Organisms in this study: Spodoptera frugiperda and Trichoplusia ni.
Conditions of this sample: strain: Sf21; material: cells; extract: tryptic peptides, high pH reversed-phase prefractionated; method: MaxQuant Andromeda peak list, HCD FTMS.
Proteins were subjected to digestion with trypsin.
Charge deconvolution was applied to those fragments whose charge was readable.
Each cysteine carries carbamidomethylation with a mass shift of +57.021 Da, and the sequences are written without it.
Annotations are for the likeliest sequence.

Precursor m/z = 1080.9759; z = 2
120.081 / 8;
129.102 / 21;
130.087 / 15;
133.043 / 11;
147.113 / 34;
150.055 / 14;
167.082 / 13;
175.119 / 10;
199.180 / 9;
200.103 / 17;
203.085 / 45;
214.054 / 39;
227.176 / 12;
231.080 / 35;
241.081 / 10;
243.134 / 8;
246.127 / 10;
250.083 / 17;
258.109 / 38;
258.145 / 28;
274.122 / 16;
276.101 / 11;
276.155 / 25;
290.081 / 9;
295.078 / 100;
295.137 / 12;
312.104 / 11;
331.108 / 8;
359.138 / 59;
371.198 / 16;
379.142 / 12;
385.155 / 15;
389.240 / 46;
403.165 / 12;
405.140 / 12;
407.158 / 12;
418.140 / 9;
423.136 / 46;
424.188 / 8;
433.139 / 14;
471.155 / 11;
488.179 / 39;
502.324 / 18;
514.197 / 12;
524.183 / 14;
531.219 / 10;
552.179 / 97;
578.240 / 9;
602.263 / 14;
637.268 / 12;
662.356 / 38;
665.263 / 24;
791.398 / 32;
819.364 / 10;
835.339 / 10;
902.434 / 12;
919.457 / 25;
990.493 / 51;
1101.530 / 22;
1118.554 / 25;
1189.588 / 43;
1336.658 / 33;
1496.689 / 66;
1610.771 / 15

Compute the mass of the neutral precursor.
The calculation (m/z − 1.00728) × 2 returns 2159.937 Da.

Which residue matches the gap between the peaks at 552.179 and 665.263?
Delta = 113.084; match: leucine or isoleucine (L/I) (residue mass 113.084).

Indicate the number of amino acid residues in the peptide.
Number of residues: 17.

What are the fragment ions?
m/z 147.113: y1 +K
m/z 276.155: y2 +E
m/z 389.240: y3 +L
m/z 502.324: y4 +I
m/z 662.356: y5 +C
m/z 791.398: y6 +E
m/z 919.457: y7 +Q
m/z 990.493: y8 +A
m/z 1118.554: y9 +Q
m/z 1189.588: y10 +A
m/z 1336.658: y11 +F
m/z 1496.689: y12 +C
m/z 295.078: b2 +M(+15.99)M(+15.99)
m/z 423.136: b3 +Q
m/z 552.179: b4 +E
m/z 665.263: b5 +I
m/z 129.102: y1-H2O
m/z 130.087: y1-NH3
m/z 258.145: y2-H2O
m/z 902.434: y7-NH3
m/z 1101.530: y9-NH3
m/z 231.080: b2-CH4SO
m/z 359.138: b3-CH4SO
m/z 488.179: b4-CH4SO
m/z 524.183: a4
m/z 637.268: a5
m/z 199.180: internal-IL-CO
m/z 200.103: internal-AQ
m/z 227.176: internal-IL
m/z 243.134: internal-EI
m/z 246.127: internal-IC-CO
m/z 258.109: internal-QE
m/z 274.122: internal-IC
m/z 276.101: internal-M(+15.99)Q
m/z 290.081: internal-EC
m/z 379.142: internal-CFA
m/z 385.155: internal-EIC-H2O
m/z 403.165: internal-EIC
m/z 418.140: internal-QEC
m/z 120.081: immonium F
m/z 133.043: immonium C(cam)

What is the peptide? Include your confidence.
M(+15.99)M(+15.99)QEICFAQAQECILEK - 99%

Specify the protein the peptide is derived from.
Tyrosine-protein phosphatase non-receptor type 23 (LOC118273550, A0A9R0EMW0, Spodoptera frugiperda), residues 177 to 193; the same sequence is also encoded elsewhere (other genes: 1).